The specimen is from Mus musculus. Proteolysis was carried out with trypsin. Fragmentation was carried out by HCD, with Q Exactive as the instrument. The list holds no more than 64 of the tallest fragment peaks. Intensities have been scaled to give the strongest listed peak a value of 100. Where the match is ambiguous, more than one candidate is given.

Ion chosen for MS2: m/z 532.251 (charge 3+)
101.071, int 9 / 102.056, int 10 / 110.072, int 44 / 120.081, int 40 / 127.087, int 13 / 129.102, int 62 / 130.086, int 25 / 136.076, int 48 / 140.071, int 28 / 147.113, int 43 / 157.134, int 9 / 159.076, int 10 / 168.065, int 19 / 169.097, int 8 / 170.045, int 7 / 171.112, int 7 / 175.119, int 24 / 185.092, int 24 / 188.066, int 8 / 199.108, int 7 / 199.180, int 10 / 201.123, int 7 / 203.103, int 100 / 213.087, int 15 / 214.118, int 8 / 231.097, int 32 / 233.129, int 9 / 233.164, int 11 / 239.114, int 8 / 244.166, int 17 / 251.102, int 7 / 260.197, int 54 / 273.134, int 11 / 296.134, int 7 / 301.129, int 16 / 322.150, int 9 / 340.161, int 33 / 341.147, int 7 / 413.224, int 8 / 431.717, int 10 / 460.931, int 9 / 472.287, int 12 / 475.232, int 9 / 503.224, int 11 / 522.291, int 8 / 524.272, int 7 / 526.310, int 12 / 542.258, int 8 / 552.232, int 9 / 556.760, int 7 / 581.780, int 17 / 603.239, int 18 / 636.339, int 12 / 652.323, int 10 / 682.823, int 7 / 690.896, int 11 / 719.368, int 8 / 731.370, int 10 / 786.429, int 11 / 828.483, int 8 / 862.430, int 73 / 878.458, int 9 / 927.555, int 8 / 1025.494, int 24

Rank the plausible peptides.
  TETTHYPENFDLK - 0.99

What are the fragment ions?
  147.11 y1
  260.20 y2
  522.29 y4
  636.34 y5
  862.43 y7
  431.72 y7^2+
  1025.49 y8
  581.78 y9^2+
  682.82 y11^2+
  231.10 b2
  129.10 y1-18
  130.09 y1-17
  213.09 b2-18
  203.10 a2
  239.11 internal TH
  273.13 internal HY-28
  301.13 internal HY
  322.15 internal TTH-18
  340.16 internal TTH
  341.15 internal PEN
  503.22 internal TTHY
  603.24 internal PENFD
  102.06 imm. E
  110.07 imm. H
  120.08 imm. F
  136.08 imm. Y

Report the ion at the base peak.
The peak at m/z 203.103 comes from a2, that is, the first 2 residues (TE), charge 1+, minus CO.